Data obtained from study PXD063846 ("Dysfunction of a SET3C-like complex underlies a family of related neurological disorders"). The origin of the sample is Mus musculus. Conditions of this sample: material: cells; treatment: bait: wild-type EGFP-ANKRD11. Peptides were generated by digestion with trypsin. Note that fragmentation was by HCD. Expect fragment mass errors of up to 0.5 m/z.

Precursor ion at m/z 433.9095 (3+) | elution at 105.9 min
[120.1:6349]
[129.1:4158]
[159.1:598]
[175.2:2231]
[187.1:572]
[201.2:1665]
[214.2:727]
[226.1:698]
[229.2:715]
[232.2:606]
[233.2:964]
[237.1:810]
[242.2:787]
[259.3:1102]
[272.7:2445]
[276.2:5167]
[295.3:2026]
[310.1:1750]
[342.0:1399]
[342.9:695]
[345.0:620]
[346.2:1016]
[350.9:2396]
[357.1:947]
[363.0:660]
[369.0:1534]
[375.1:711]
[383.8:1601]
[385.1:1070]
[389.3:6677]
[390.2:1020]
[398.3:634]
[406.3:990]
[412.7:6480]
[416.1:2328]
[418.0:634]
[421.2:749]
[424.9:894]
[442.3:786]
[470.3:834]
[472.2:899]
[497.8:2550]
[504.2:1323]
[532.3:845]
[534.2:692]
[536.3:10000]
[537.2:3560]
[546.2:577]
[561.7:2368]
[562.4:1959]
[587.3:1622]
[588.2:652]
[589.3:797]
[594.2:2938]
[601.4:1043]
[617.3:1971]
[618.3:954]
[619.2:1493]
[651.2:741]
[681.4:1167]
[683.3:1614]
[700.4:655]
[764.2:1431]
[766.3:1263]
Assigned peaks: y1 (175.2), y2 (276.2), y3 (389.3), y4 (536.3), y5 (683.3), y6++ (416.1), y7++ (472.2), b2 (242.2), b3 (357.1), b4 (470.3), b5 (617.3), a2 (214.2), a4 (442.3), F immonium (120.1), y3 isotope (390.2), y4 isotope (537.2), b5 isotope (618.3)
First choice: LKDIFM[Oxidation]FITR
Match probability: 99%
Other contenders: none in contention
PTMs: oxidation on M6
Molecular formula: C61H98N14O15S
Mass error: +0.8 ppm
Backbone bonds with an ion: 8 of 9
Protein: Sister chromatid cohesion protein PDS5 homolog B (Pds5b, Q4VA53)
Protein positions: 103-112
Organism: Mus musculus